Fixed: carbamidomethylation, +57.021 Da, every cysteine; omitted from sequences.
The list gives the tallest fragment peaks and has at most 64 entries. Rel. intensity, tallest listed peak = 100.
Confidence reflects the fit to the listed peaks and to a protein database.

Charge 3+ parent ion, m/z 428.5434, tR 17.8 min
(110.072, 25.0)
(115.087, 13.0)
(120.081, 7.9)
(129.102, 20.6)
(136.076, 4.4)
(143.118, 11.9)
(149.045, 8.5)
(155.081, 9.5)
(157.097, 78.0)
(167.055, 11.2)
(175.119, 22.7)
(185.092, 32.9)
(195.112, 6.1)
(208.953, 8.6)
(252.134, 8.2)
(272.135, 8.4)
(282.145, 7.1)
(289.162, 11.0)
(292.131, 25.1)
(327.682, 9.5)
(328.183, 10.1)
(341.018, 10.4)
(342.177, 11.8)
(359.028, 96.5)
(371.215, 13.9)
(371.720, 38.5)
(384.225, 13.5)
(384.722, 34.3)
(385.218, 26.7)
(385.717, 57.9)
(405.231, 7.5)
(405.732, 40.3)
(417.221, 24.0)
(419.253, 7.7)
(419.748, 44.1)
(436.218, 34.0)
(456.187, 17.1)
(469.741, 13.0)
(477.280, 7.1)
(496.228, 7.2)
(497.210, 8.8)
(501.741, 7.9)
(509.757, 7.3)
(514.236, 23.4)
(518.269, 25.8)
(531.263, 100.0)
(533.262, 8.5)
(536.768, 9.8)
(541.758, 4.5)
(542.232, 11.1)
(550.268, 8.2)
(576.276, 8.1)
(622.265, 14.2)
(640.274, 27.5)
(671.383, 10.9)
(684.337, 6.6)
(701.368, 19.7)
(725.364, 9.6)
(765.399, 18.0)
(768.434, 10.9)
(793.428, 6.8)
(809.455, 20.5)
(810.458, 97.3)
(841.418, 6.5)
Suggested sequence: SPPPGM[Oxidation]GLNQNR (99%)
Chemical formula: C52H86N18O18S
Monoisotopic mass: 1282.6088 Da
Precursor mass error: -0.3 ppm
Bonds covered: 9 of 11
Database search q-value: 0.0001
Observed mass: 1282.608 Da
Stretches of unproven order: S1-P2, P4-G5
Fragment ions: 531.263 y4+, 157.097 a2+, 436.218 b5+, 185.092 b2+, 640.274 b7+, 518.269 y10-CH4SO++, 417.221 y3+, 514.236 y4-NH3+, 175.119 y1+, 701.368 y6+, 456.187 internal PPGM[Oxidation]G, 622.265 b7-H2O+, 469.741 y9-CH4SO++, 289.162 y2+, 272.135 y2-NH3+, 252.134 internal PPG, 550.268 y10++, 576.276 b7-CH4SO+, 501.741 y9++, 282.145 b3+, 684.337 y6-NH3+, 541.758 y10-NH3++

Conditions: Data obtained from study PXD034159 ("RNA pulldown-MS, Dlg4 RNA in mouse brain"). The origin of the sample is Mus musculus. Sample details: material: brain lysate; extract: RNA pulldown eluate (biotin elution). Enzymatic digestion was performed using trypsin. The peptides were measured on Q Exactive HF.